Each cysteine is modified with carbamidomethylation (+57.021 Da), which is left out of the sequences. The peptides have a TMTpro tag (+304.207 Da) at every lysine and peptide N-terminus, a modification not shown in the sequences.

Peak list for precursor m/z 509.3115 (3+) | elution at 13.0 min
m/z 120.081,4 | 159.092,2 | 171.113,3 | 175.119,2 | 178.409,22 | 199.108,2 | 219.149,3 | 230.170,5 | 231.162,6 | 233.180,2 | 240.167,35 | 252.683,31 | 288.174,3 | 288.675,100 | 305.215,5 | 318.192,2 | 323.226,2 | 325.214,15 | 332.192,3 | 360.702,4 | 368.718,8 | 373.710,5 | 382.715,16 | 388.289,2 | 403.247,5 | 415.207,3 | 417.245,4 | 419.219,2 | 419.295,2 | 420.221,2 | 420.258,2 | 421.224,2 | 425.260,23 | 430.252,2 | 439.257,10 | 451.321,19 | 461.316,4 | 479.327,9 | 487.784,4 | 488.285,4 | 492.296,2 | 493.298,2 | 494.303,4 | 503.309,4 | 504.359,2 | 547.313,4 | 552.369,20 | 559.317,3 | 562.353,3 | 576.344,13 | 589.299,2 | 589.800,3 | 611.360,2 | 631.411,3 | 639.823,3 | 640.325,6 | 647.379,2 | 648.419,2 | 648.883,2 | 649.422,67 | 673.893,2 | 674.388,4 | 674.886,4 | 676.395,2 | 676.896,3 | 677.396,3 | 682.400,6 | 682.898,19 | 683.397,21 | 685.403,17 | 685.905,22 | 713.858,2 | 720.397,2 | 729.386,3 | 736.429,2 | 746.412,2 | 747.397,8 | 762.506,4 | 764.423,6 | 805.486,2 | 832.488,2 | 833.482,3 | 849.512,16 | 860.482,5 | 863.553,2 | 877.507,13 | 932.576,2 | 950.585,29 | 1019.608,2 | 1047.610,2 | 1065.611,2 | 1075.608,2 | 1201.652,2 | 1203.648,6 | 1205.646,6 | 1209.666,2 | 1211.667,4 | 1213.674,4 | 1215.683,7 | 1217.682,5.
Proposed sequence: RN[+0.9840]STIPTK (0.99)
Mods: deamidation on N2; Explained intensity: 52%; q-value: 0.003; Order not shown by the fragments: none
Peaks accounted for:
ion	m/z
b2^2	288.675
y3	649.422
y6	950.585
y2	552.369
y1	451.321
a5	849.512
b4^2	382.715
y3^2	325.214
b5	877.507
b2	576.344
b5^2	439.257
b4-NH3	747.397
b1^2	231.162
b4	764.423
tag ion	305.215
b4-H2O^2	373.710
b5-NH3	860.482
b1	461.316
b6^2 isotope	488.285
y4	762.506
parent-H2O^3	503.309
b6^2	487.784
b3^2	332.192
b2-NH3	559.317
internal PT-CO	171.113
y3-H2O	631.411
b4-H2O	746.412
a4	736.429
b7	1075.608
b5-H2O^2	430.252
y5	863.553
internal PT	199.108
y7-H2O	1047.610
y6-H2O	932.576
y7	1065.611

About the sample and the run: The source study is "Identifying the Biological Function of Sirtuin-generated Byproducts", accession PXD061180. The material is from Homo sapiens. Recorded for this sample: strain: HCT116; material: cell lysate; extract: soluble fraction after 48-58 °C heat gradient; multiplexed treatments: water control, O-acetyl-ADP-ribose, ADP-ribose, nicotinamide, NAD, AMP (1 mM each). The peptides result from digestion with trypsin. Measured on Orbitrap Fusion Lumos (HCD).